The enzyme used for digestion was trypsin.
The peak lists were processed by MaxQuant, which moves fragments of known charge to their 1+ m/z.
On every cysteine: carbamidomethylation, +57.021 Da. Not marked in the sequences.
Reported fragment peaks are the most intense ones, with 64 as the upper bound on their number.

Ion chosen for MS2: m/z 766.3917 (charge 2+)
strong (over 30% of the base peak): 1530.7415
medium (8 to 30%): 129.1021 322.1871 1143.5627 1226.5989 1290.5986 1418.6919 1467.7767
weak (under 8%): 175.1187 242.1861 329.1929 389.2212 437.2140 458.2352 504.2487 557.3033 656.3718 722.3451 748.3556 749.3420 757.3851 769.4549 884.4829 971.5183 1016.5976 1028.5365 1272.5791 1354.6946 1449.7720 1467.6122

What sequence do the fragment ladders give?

Given a precursor m/z of 766.3917 and a charge of 2+, the neutral mass equals 1530.769 Da.

From the C-terminus, the y series, with water plus one proton (19.018) as its origin:
y1 175.1187: +156.1009 = R
y3 329.1929: +154.0742 = a gap (could be G + P, in either order)
y4 458.2352: +129.0423 = E
y5 557.3033: +99.0681 = V
y6 656.3718: +99.0685 = V
y7 769.4549: +113.0831 = L/I
y8 884.4829: +115.0280 = D
y9 971.5183: +87.0354 = S
y10 1028.5365: +57.0182 = G
y11 1143.5627: +115.0262 = D
y12 1290.5986: +147.0359 = M(+15.99)
y13 1418.6919: +128.0933 = K
MH+ - last y ion: 113.08 = L/I

b series | from N-terminus | start H+ (1.007):
b2 242.1861: +241.1788 = a gap (could be K + L/I, in either order)
b3 389.2212: +147.0351 = M(+15.99)
b4 504.2487: +115.0275 = D

Result: LKM[Oxidation]DGSDLVVE[154.0742 Da]R, incomplete where a mass is shown. I and L are not distinguished.

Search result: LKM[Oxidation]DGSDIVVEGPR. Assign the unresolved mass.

154.0742 = GP (calculated 154.074)
The peptide's calculated mass is 1530.771 Da.

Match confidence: very high
What each peak is:
- 175.1187: y1 +R
- 329.1929: y3 +GP
- 458.2352: y4 +E
- 557.3033: y5 +V
- 656.3718: y6 +V
- 769.4549: y7 +I
- 884.4829: y8 +D
- 971.5183: y9 +S
- 1028.5365: y10 +G
- 1143.5627: y11 +D
- 1290.5986: y12 +M[Oxidation]
- 1418.6919: y13 +K
- 242.1861: b2 +LK
- 389.2212: b3 +M[Oxidation]
- 504.2487: b4 +D
- 1226.5989: y12-CH4SO
- 1272.5791: y12-H2O
- 1354.6946: y13-CH4SO
- 757.3851: parent-H2O++